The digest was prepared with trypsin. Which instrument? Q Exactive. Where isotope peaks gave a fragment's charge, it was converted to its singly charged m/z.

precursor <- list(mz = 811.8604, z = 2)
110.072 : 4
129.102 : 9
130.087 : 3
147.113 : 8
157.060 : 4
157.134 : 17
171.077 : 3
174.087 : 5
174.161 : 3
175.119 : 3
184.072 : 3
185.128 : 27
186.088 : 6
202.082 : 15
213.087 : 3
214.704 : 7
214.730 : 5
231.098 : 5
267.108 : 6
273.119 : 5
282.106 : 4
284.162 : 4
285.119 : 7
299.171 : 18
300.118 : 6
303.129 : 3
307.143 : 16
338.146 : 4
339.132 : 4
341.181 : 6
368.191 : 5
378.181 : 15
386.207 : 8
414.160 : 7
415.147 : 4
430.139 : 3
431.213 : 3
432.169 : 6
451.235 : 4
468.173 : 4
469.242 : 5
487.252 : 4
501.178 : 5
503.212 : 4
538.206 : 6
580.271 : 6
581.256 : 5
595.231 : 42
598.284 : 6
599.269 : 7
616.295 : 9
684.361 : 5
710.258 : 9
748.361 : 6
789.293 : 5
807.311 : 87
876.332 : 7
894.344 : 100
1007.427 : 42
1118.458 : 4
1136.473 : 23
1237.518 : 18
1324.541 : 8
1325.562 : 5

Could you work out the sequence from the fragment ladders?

The precursor m/z of 811.8604 at charge 2+ translates to a neutral mass of 1621.706 Da.

Here is the y series, read from the C-terminus and starting from water plus a proton (19.018):
y1 147.113: +128.095 = K
y2 307.143: +160.030 = C(+57.02)
y3 378.181: +71.038 = A
y4 538.206: +160.025 = C(+57.02)
y5 595.231: +57.025 = G
y6 710.258: +115.027 = D
y7 807.311: +97.053 = P
y8 894.344: +87.033 = S
y9 1007.427: +113.083 = L/I
y10 1136.473: +129.046 = E
y11 1237.518: +101.045 = T
y12 1324.541: +87.023 = S
Mass difference, last y ion to MH+: 298.17 = unidentified residues

b ladder, starting at 1.007 for a proton, read from the N-terminus:
b2 185.128: +184.121 = tentatively A + L/I, order unknown
b3 299.171: +114.043 = N
b4 386.207: +87.036 = S
b5 487.252: +101.045 = T
b6 616.295: +129.043 = E

What the steps support is [gap 184.121]NSTELSPDGC[Carbamidomethyl]AC[Carbamidomethyl]K; they leave the rest open. L stands for leucine or isoleucine, which have the same mass.

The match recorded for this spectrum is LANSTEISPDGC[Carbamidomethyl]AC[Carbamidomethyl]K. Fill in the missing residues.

Gap 184.121 -> LA (184.121)
Total: 1621.708 Da calculated, 1621.706 Da from the precursor.

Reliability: near certain
Interpreted peaks: 129.102: y1-H2O; 130.087: y1-NH3; 147.113: y1; 157.134: a2; 174.087: int(NS-CO); 184.072: int(NS-H2O); 185.128: b2; 186.088: int(AN); 202.082: int(NS); 213.087: int(PD); 231.098: int(TE); 273.119: int(ANS); 282.106: int(SPD-H2O); 285.119: int(NST-H2O); 299.171: b3; 300.118: int(SPD); 303.129: int(NST); 307.143: y2; 368.191: b4-H2O; 378.181: y3; 386.207: b4; 430.139: int(PDGC[Carbamidomethyl]); 431.213: int(STEI); 432.169: int(NSTE); 469.242: b5-H2O; 487.252: b5; 501.178: int(PDGC[Carbamidomethyl]A); 538.206: y4; 595.231: y5; 598.284: b6-H2O; 599.269: b6-NH3; 616.295: b6; 710.258: y6; 807.311: y7; 876.332: y8-H2O; 894.344: y8; 1007.427: y9; 1118.458: y10-H2O; 1136.473: y10; 1237.518: y11; 1324.541: y12